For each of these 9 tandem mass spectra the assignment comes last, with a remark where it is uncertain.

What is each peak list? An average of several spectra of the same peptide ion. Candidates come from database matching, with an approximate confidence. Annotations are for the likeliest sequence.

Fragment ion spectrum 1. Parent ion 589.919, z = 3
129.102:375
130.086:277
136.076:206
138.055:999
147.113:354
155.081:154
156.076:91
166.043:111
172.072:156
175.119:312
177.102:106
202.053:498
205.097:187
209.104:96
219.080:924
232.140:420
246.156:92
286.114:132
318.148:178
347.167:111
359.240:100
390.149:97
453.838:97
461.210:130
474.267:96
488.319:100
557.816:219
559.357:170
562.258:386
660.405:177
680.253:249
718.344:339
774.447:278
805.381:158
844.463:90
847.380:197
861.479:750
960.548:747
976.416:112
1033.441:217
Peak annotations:
y1 +R 175.119
y2 +G 232.140
y3 +N[Deamidated] 347.167
y4 +N 461.210
y5 +T 562.258
y7 +GV 718.344
y8 +S 805.381
Proposed sequence: N[Deamidated]GN[Deamidated]PSGEGFTSGVTNN[Deamidated]GR, probability 0.90
Modifications: deamidation on N1, deamidation on N3 and deamidation on N16
Backbone bonds with an ion: 7 of 17
Residues whose order the peaks leave open: N1-T10, G12-V13

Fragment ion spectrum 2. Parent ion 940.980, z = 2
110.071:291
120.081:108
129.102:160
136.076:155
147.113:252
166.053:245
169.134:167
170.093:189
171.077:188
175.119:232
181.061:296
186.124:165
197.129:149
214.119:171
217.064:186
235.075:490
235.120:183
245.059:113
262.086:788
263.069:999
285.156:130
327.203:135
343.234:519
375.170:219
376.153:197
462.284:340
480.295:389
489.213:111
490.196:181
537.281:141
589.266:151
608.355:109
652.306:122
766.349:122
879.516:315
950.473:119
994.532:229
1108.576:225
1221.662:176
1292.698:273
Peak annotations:
y1 +K 147.113
y3 +PV 343.234
y4 +H 480.295
y5 +Q 608.355
y9 994.532
y10 +N 1108.576
y11 +L 1221.662
y12 +A 1292.698
b2 +NM[Oxidation] 262.086
b3 +I 375.170
b4 +N[Deamidated] 490.196
b5 +V 589.266
y1-H2O 129.102
y4-H2O 462.284
b2-NH3 245.059
int PV-CO 169.134
int PV 197.129
int HP 235.120
int M[Oxidation]IN[Deamidated] 376.153
imm(H) 110.071
Proposed sequence: NM[Oxidation]IN[Deamidated]VALNN[Deamidated]GTLQHPVK, probability 0.60; N[Deamidated]M[Oxidation]INVALNN[Deamidated]GTLQHPVK, probability 0.35
Localization is not certain.

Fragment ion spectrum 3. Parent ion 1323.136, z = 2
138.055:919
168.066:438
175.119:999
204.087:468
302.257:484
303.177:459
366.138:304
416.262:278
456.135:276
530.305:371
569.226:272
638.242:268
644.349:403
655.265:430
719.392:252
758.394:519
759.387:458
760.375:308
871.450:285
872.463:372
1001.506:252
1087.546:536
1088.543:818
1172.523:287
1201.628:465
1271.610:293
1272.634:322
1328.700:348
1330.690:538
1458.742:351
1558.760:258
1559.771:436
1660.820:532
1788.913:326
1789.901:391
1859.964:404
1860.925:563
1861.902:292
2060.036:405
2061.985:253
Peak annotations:
y1 +R 175.119
y2 +Q 303.177
y3 +L 416.262
y4 +N 530.305
y5 +N 644.349
y6 +N[Deamidated] 759.387
y7 +I 872.463
y8 +E 1001.506
y9 +S 1088.543
y10 +L 1201.628
y11 +A 1272.634
y13 +EG 1458.742
y14 +T 1559.771
y15 +T 1660.820
y16 +Q 1788.913
y19 +SLA 2060.036
b5-NH3 456.135
b6-NH3 569.226
b7-H2O 655.265
y16 iso1 1789.901
Proposed sequence: NAN[Deamidated]DGISLAQTTEGALSEIN[Deamidated]NNLQR, probability 0.60; N[Deamidated]ANDGISLAQTTEGALSEIN[Deamidated]NNLQR, probability 0.20; NAN[Deamidated]DGISLAQTTEGALSEINN[Deamidated]NLQR, probability 0.15
Localization is not certain.

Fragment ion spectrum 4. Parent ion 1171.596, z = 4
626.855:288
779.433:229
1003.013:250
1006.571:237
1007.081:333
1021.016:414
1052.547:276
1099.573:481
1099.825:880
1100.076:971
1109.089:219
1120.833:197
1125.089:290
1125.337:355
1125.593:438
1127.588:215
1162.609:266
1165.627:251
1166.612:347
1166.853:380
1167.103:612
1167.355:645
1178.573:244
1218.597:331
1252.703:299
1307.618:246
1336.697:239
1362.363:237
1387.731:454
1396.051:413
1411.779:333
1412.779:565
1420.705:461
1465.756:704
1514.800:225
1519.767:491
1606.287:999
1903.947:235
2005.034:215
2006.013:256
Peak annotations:
y7 779.433
y11 1252.703
y11^2+ 626.855
y13 +FD 1514.800
y17 2005.034
y17^2+ 1003.013
y18^2+ +V 1052.547
y19^2+ +L 1109.089
y20^2+ +L 1165.627
y23^2+ +QDV 1336.697
y36^3+ 1362.363
y37^3+ +T 1396.051
y39^4+ +PI 1099.825
y40^4+ +T 1125.089
y19-H2O^2+ 1100.076
prec-H2O^4+ 1167.103
y40^4+ iso1 1125.337
y40^4+ iso2 1125.593
prec-H2O^4+ iso1 1167.355
y17 iso1 2006.013
Proposed sequence: N[Deamidated]ATPITN[Deamidated]KFTN[Deamidated]TSGFANKTQDVLLVAQYQFDFGLRPSIAYTK, probability 0.15; N[Deamidated]ATPITNKFTN[Deamidated]TSGFAN[Deamidated]KTQDVLLVAQYQFDFGLRPSIAYTK, probability 0.15; N[Deamidated]ATPITN[Deamidated]KFTNTSGFAN[Deamidated]KTQDVLLVAQYQFDFGLRPSIAYTK, probability 0.15; NATPITN[Deamidated]KFTN[Deamidated]TSGFAN[Deamidated]KTQDVLLVAQYQFDFGLRPSIAYTK, probability 0.15
Localization is not certain.

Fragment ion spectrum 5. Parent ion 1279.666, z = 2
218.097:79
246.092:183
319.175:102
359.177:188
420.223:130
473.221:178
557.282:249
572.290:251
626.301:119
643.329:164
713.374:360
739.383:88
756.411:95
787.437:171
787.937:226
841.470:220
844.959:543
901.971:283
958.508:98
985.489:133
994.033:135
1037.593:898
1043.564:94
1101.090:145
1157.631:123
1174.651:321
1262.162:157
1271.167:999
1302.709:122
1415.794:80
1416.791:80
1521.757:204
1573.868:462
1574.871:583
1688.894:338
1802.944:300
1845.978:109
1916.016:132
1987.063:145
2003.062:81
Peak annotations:
y3 +GSR 319.175
y4 +T 420.223
y5 +H 557.282
y7 +GV 713.374
y8 +K 841.470
y10 +PV 1037.593
y11 +H 1174.651
y12 +Q 1302.709
y13 +L 1415.794
y15 +GT 1573.868
y15^2+ 787.437
y16 +N[Deamidated] 1688.894
y17 +N 1802.944
y17^2+ 901.971
y18 +L 1916.016
y18^2+ 958.508
y19 +A 1987.063
y19^2+ 994.033
y20^2+ +V 1043.564
b2 +NM 246.092
b3 +I 359.177
b4 +N 473.221
b5 +V 572.290
b6 +A 643.329
b7 +L 756.411
b9 +NN[Deamidated] 985.489
b14 1521.757
b17 +PVK 1845.978
y11-NH3 1157.631
b6-NH3 626.301
b7-NH3 739.383
a2 218.097
prec-NH3^2+ 1271.167
y15^2+ iso1 787.937
y13 iso1 1416.791
y15 iso1 1574.871
Proposed sequence: NMINVALNN[Deamidated]GTLQHPVKGVHTGSR, probability 0.99
Modifications: deamidation on N9
Backbone bonds with an ion: 17 of 23
Residues whose order the peaks leave open: N1-M2, G10-T11, P15-V16, G18-V19, G22-R24

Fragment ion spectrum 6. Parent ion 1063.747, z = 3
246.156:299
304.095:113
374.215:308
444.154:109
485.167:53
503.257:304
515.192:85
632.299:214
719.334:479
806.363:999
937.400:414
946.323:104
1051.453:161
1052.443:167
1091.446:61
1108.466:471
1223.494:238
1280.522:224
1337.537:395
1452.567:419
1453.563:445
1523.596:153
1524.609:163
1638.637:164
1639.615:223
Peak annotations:
y2 +AR 246.156
y3 +Q 374.215
y4 +E 503.257
y5 +E 632.299
y6 +S 719.334
y7 +S 806.363
y8 +M 937.400
y9 +N 1051.453
y10 +G 1108.466
y11 +N[Deamidated] 1223.494
y12 +G 1280.522
y13 +G 1337.537
y14 +N[Deamidated] 1452.567
y15 +A 1523.596
y16 +D 1638.637
y10-NH3 1091.446
b5-H2O 485.167
b10-H2O 946.323
int GMD 304.095
y9 iso1 1052.443
y14 iso1 1453.563
y15 iso1 1524.609
y16 iso1 1639.615
Proposed sequence: N[Deamidated]ASNDGSEGMLGAGTGMDAN[Deamidated]GGN[Deamidated]GNMSSEEQAR, probability 0.55; NASN[Deamidated]DGSEGMLGAGTGMDAN[Deamidated]GGN[Deamidated]GNMSSEEQAR, probability 0.30
Localization is not certain.

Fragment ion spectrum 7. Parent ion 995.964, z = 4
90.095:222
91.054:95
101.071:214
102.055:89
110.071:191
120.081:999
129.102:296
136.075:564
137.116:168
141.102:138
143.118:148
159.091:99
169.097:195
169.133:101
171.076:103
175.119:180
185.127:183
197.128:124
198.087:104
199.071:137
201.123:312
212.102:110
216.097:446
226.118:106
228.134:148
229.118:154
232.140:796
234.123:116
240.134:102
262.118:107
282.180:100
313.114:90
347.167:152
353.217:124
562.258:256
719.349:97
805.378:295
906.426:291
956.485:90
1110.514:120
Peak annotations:
y1 +R 175.119
y2 +G 232.140
y3 +N[Deamidated] 347.167
y5 +TN 562.258
y8 +SGV 805.378
y9 +T 906.426
y11 +GF 1110.514
b2 +NT 216.097
b2-H2O 198.087
b2-NH3 199.071
b3-H2O 313.114
int VT 201.123
int NP 212.102
int LN 228.134
int NF-CO 234.123
int NF 262.118
imm(Q) 101.071
imm(E) 102.055
imm(F) 120.081
imm(Y) 136.075
Proposed sequence: NTDFFGLVDGLNFAVQYQGKN[Deamidated]GNPSGEGFTSGVTNN[Deamidated]GR, probability 0.40; NTDFFGLVDGLN[Deamidated]FAVQYQGKNGNPSGEGFTSGVTNN[Deamidated]GR, probability 0.10; NTDFFGLVDGLNFAVQYQGKNGN[Deamidated]PSGEGFTSGVTNN[Deamidated]GR, probability 0.10
Localization is not certain.

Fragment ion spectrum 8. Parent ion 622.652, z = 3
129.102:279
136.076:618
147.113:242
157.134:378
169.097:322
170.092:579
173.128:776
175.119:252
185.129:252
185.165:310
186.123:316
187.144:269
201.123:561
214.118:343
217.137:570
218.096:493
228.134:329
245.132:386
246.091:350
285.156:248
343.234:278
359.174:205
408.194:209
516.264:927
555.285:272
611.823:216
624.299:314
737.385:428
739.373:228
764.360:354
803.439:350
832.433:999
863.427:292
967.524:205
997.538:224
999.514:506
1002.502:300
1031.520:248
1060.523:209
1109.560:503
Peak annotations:
y1 +K 147.113
y3 +PV 343.234
y10 1109.560
y10^2+ 555.285
y11^2+ +L 611.823
b2 +NM 246.091
b3 +I 359.174
y1-H2O 129.102
a2 218.096
Proposed sequence: NMIN[Deamidated]VALN[Deamidated]N[Deamidated]GTLQHPVK, probability 0.90
Modifications: deamidation on N4, deamidation on N8 and deamidation on N9
Backbone bonds with an ion: 6 of 16
Residues whose order the peaks leave open: N1-M2, N4-A6, N8-H14, P15-V16

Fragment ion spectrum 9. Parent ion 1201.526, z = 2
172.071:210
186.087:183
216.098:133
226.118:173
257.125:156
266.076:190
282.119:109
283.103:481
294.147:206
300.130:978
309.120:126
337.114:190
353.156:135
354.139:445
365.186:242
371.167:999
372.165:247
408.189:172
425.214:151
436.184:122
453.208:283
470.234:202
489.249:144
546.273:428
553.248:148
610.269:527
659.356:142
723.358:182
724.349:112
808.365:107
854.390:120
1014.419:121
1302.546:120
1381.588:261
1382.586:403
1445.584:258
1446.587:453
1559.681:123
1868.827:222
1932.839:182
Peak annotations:
y2 +M[Oxidation]K 294.147
y3 +A 365.186
y5 +GM 553.248
y6 +G 610.269
y7 +L 723.358
y8 +M 854.390
y9 +C[Carbamidomethyl] 1014.419
y14 1445.584
y19 1932.839
b2 +NG 172.071
b3 +Q 300.130
b4 +A 371.167
b5 +V 470.234
y5-CH4SO 489.249
y6-CH4SO 546.273
y7-CH4SO 659.356
y14-CH4SO 1381.588
y19-CH4SO 1868.827
b3-H2O 282.119
b3-NH3 283.103
b4-H2O 353.156
b4-NH3 354.139
b5-NH3 453.208
int GQ 186.087
int GQA 257.125
b4 iso1 372.165
y7 iso1 724.349
y14-CH4SO iso1 1382.586
y14 iso1 1446.587
Proposed sequence: NGQAVGTN[Deamidated]TIGSSEAC[Carbamidomethyl]MLGGMAM[Oxidation]K, probability 0.98
Modifications: deamidation on N8, carbamidomethylation on C16 and oxidation on M23
Backbone bonds with an ion: 12 of 23
Residues whose order the peaks leave open: N1-G2, G6-I10, G11-A15, G20-M21, M23-K24

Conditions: The sample is from Escherichia coli. Fragment ions were generated by HCD.